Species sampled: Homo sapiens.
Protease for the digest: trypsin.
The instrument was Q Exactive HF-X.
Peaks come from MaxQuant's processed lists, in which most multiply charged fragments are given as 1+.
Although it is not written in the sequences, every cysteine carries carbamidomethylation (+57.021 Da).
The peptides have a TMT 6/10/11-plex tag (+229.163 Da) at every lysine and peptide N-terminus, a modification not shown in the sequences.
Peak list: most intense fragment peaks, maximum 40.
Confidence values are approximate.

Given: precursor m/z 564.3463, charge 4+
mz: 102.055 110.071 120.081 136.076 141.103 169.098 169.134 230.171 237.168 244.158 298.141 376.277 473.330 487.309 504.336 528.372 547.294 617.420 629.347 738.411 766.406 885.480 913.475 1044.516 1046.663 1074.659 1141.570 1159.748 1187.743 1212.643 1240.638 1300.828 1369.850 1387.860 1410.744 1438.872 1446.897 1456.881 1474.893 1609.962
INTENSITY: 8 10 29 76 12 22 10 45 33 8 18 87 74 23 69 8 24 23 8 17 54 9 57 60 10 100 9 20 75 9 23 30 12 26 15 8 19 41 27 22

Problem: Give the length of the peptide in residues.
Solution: It contains 14 residues.

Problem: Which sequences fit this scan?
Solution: STEIGKLLSSYLQK - 99%

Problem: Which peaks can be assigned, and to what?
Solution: 1074.659 b6; 376.277 y1; 136.076 imm Y; 1187.743 b7; 504.336 y2; 230.171 intact tag; 1456.881 b10-H2O; 1300.828 b8; 1474.893 b10; 1387.860 b9; 547.294 b3; 487.309 y2-NH3; 617.420 y3; 1159.748 a7; 1446.897 a10; 1369.850 b9-H2O; 1046.663 a6; 244.158 y2-NH3++; 102.055 imm E; 528.372 IGK internal

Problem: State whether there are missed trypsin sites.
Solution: No cut occurred after K6, so the count is 1.

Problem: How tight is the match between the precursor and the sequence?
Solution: Calculated m/z 564.3461 implies an error of +0.4 ppm.